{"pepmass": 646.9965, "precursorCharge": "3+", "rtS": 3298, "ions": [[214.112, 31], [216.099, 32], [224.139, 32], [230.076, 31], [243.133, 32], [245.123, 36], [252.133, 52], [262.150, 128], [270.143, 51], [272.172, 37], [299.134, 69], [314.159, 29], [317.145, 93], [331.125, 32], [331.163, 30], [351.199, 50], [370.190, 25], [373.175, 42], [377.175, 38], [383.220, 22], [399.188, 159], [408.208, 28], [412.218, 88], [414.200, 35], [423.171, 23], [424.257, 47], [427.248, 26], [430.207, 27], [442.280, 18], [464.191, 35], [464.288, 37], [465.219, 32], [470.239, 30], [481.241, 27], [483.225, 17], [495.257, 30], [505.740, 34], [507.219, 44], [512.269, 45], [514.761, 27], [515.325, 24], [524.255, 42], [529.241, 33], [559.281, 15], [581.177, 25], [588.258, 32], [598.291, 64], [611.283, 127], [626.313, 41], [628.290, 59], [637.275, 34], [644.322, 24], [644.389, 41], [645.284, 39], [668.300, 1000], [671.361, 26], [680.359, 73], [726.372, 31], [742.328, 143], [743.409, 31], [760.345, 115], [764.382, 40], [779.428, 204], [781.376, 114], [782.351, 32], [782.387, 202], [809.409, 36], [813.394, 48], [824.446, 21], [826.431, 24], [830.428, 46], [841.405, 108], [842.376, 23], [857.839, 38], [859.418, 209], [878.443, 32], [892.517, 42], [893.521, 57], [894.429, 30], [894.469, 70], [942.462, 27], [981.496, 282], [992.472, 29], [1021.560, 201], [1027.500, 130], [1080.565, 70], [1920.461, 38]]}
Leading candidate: SQTITDNVVSILGSFDSR
Match probability: 0.99
PTMs: none
Molecular formula: C82H135N23O31
Precursor mass error: -0.9 ppm
Matched intensity: 52%
Cleavages seen: 12 of 17
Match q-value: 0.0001
Observed mass: 1937.968 Da
Order not fixed by the main ion series: S1-Q2, I4-N7, S17-R18
Annotation:
| m/z | ion |
|---|---|
| 216.099 | b2 |
| 230.076 | internal DN |
| 245.123 | y2-17 |
| 262.150 | y2 |
| 299.134 | b3-18 |
| 317.145 | b3 |
| 331.125 | internal TDN |
| 377.175 | y3 |
| 412.218 | b4-18 |
| 507.219 | y4-17 |
| 524.255 | y4 |
| 611.283 | y5 |
| 628.290 | b6-18 |
| 668.300 | y6 |
| 742.328 | b7-18 |
| 760.345 | b7 |
| 781.376 | y7 |
| 841.405 | b8-18 |
| 842.376 | b8-17 |
| 859.418 | b8 |
| 894.469 | y8 |
| 981.496 | y9 |
| 1027.500 | b10-18 |
| 1080.565 | y10 |

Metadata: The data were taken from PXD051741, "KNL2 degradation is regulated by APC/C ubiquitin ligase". Derived from Arabidopsis thaliana. Sample details: extract: IgG bead affinity purification, in-gel tryptic digest. The peptides result from digestion with trypsin. The peptides were measured on maXis.